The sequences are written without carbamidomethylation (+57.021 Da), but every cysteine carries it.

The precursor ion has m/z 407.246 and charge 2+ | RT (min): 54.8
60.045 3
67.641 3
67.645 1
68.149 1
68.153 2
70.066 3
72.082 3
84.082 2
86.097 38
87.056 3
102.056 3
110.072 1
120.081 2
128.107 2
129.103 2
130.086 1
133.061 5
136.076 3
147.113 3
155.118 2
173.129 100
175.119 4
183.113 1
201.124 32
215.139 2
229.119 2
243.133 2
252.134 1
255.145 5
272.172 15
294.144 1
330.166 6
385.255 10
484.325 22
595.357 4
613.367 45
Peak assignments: 175.119 (y1 +R), 272.172 (y2 +P), 385.255 (y3 +I), 484.325 (y4 +V), 613.367 (y5 +E), 201.124 (b2 +SL), 330.166 (b3 +E), 255.145 (y2-NH3), 595.357 (y5-H2O), 183.113 (b2-H2O), 60.045 (a1), 173.129 (a2), 215.139 (int. LE-CO), 229.119 (int. EV), 243.133 (int. LE), 70.066 (P immonium), 72.082 (V immonium), 86.097 (L/I immonium), 102.056 (E immonium)
Proposed sequence: SLEVIPR (very high, 99%)
Mods: none; Formula: C36H64N10O11; Calculated mass: 812.4756 Da; Backbone bonds with an ion: 5 of 6; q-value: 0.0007; Species: Pristionchus pacificus; Order not fixed by the main ion series: S1-L2

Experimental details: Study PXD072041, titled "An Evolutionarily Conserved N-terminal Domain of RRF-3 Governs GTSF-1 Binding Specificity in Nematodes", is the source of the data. Species listed for the study: Caenorhabditis briggsae and Pristionchus pacificus. Sample details: material: whole animals (gravid adults); genotype: wild type; treatment: IgG control (rabbit IgG); time: adult; extract: immunoprecipitation. Proteins were digested with trypsin. The instrument was Q Exactive Plus, and the fragmentation method was HCD.